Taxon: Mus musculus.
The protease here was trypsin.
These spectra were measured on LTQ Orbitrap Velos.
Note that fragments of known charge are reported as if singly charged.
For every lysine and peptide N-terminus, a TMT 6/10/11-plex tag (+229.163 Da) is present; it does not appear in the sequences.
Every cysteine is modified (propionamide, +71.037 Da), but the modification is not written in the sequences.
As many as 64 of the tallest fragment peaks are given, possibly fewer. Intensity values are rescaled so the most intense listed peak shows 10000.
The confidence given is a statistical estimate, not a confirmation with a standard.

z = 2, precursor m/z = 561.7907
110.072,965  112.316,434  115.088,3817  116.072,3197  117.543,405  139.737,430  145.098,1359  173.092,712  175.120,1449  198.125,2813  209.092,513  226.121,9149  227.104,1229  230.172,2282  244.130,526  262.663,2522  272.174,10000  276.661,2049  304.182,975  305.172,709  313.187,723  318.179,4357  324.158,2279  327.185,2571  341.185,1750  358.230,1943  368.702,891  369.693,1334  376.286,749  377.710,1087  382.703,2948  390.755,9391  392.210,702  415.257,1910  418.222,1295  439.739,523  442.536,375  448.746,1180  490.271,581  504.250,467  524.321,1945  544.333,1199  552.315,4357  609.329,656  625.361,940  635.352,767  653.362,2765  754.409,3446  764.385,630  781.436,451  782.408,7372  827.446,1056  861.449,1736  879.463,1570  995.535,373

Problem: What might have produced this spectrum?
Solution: QGHTEPQP (prob. 99%)

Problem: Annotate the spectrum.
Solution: 116.072 y1 | 244.130 y2 | 341.185 y3 | 358.230 b1 | 415.257 b2 | 552.315 b3 | 653.362 b4 | 327.185 b4^2 | 782.408 b5 | 879.463 b6 | 226.121 y2-H2O | 227.104 y2-NH3 | 324.158 y3-NH3 | 635.352 b4-H2O | 318.179 b4-H2O^2 | 764.385 b5-H2O | 382.703 b5-H2O^2 | 861.449 b6-H2O | 524.321 a3 | 754.409 a5 | 110.072 H immonium | 230.172 tag ion

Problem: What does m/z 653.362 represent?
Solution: For m/z 653.362, the assignment is b4: the first 4 residues (QGHT), charge 1+.

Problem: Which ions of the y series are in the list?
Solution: y1, y2 and y3.